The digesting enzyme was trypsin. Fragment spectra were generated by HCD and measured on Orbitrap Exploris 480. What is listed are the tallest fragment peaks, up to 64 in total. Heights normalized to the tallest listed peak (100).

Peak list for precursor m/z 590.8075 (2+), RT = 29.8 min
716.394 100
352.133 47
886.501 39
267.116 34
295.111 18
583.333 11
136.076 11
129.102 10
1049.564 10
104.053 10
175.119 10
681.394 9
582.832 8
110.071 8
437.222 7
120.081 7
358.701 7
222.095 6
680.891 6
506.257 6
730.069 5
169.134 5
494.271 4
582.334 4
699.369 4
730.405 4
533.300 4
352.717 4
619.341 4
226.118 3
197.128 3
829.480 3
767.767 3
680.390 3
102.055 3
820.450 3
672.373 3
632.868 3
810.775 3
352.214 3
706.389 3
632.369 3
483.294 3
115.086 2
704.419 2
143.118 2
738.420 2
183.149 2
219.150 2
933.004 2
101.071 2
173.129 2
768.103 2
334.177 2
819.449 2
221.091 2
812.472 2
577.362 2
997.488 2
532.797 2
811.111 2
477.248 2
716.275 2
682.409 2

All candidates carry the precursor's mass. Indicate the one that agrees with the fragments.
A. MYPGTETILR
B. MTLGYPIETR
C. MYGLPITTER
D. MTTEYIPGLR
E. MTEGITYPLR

Candidate C: MYGLPITTER.

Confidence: 99%
Fragment annotation: E immonium = 102.055, M immonium = 104.053, Y immonium = 136.076, y1 = 175.119, int. YG = 221.091, a2 = 267.116, b2 = 295.111, int. YGL = 334.177, b3 = 352.133, y6^2+ = 358.701, y4 = 506.257, y5 = 619.341, y6-NH3 = 699.369, y6 = 716.394, y7 = 829.480, y8 = 886.501, y9 = 1049.564